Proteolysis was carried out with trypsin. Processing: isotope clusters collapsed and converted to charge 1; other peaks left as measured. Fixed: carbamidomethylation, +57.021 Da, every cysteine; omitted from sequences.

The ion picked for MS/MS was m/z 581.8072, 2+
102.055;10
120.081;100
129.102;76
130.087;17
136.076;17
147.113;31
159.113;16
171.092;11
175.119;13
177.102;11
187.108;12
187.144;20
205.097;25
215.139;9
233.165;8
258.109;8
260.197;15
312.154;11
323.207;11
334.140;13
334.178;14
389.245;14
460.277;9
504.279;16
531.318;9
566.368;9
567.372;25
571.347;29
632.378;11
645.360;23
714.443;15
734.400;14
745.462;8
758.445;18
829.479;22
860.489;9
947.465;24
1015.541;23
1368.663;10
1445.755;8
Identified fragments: 120.081 -> Imm-F; 129.102 -> y1-H2O; 147.113 -> y1; 205.097 -> b2; 645.360 -> y6; 1015.541 -> y10; 829.479 -> y8; 758.445 -> y7; 130.087 -> y1-NH3; 389.245 -> y3; 334.140 -> b3; 177.102 -> a2; 102.055 -> Imm-E; 460.277 -> y4; 531.318 -> y5; 258.109 -> int GEA
Likeliest peptide: FGEALNAALEK
Chance of being right: 98%
PTMs: none | Elemental formula: C52H83N13O17 | Theoretical neutral mass: 1161.6030 Da | Explained intensity: 55% | Precursor neutral mass: 1161.600 Da